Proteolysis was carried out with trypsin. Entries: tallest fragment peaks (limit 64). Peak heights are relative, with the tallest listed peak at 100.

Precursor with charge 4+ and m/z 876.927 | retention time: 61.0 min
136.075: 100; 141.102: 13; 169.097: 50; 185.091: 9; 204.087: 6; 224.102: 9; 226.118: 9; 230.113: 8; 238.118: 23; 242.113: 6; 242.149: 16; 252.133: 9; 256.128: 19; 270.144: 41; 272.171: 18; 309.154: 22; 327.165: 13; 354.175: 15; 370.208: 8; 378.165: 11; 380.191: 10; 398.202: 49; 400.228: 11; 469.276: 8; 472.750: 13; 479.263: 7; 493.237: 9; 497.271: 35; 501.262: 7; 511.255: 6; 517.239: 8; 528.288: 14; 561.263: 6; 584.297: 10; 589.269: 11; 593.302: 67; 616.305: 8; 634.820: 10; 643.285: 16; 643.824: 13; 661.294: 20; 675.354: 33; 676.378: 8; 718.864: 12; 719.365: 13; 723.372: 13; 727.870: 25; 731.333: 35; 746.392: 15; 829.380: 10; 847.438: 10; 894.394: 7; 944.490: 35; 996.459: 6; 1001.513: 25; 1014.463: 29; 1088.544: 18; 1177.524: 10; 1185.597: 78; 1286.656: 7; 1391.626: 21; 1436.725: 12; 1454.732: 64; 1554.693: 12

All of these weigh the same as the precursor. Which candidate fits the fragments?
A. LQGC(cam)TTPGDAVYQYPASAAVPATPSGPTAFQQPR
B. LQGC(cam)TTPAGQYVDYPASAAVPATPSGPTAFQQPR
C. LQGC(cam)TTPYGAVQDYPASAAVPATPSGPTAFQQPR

B
Matched b and y ions per candidate: 21 for A, 24 for B and 21 for C.

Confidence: very high, 99%
Ions assigned:
136.075 → imm(Y)
1185.597 → y11
593.302 → y11++
1454.732 → y14
169.097 → internal-PA
398.202 → internal-PASAA
270.144 → internal-TPA
497.271 → internal-PASAAV
944.490 → y8
675.354 → y5
1014.463 → b10
1001.513 → y9
727.870 → y14++
238.118 → internal-PAS-H2O
1391.626 → b13
661.294 → b6
256.128 → internal-PAS
1088.544 → y10
272.171 → y2
643.285 → b6-H2O
242.149 → b2
746.392 → y6
354.175 → internal-QQP
528.288 → y4
141.102 → internal-PA-CO
643.824 → y12++
472.750 → y8++
719.365 → y14-H2O++ isotope
327.165 → internal-TPAG
718.864 → y14-H2O++
1554.693 → b14
1436.725 → y14-H2O
378.165 → internal-YVD
400.228 → y3
634.820 → y12-H2O++
584.297 → y11-H2O++
829.380 → b8
1177.524 → b11
847.438 → y7
252.133 → internal-TPA-H2O
224.102 → internal-PSG-H2O
185.091 → internal-PS
226.118 → internal-QP
616.305 → internal-PAGQYV
230.113 → internal-ASA
517.239 → internal-PAGQY
501.262 → y9++
1286.656 → y12
511.255 → y4-NH3
242.113 → internal-PSG
996.459 → b10-H2O